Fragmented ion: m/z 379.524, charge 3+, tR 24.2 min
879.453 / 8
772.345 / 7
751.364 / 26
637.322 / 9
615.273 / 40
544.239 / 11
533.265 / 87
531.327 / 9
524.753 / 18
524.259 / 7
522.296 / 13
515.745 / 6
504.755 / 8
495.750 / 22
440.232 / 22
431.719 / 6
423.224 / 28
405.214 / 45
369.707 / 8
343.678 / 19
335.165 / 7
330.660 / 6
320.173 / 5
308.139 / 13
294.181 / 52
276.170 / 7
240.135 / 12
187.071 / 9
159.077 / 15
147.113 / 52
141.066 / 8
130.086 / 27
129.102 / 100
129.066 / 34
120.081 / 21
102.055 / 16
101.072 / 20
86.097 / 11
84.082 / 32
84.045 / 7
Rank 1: AGEKNDVEFK (99%)
Elemental formula: C49H77N13O18; Bonds covered: 9 of 9; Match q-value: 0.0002; From protein: Vdac-1 (WBGene00091110, A0A2A6BH84); Position in protein: 34-43; Taxon: Pristionchus pacificus
Assignments: 129.10 is y1-H2O | 533.27 is y9^2+ | 294.18 is y2 | 147.11 is y1 | 405.21 is y3-H2O | 615.27 is b6 | 129.07 is b2 | 84.08 is Imm-K-NH3 | 423.22 is y3 | 130.09 is y1-NH3 | 751.36 is y6 | 495.75 is y8-H2O^2+ | 440.23 is y7^2+ | 120.08 is Imm-F | 101.07 is a2 | 524.75 is y9-NH3^2+ | 102.06 is Imm-E | 159.08 is internal GE-CO | 522.30 is y4 | 308.14 is b6^2+ | 637.32 is y5 | 187.07 is internal GE | 504.76 is y8^2+ | 879.45 is y7 | 84.05 is Imm-E-H2O | 524.26 is y9-H2O^2+ | 276.17 is y2-H2O | 431.72 is y7-NH3^2+

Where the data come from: Organisms in this study: Caenorhabditis briggsae and Pristionchus pacificus. Sample conditions: material: whole animals (gravid adults); genotype: wild type; treatment: IgG control (rabbit IgG); time: adult; extract: immunoprecipitation. Cleavage enzyme: trypsin. Mass spectrometer Q Exactive Plus, fragmentation HCD.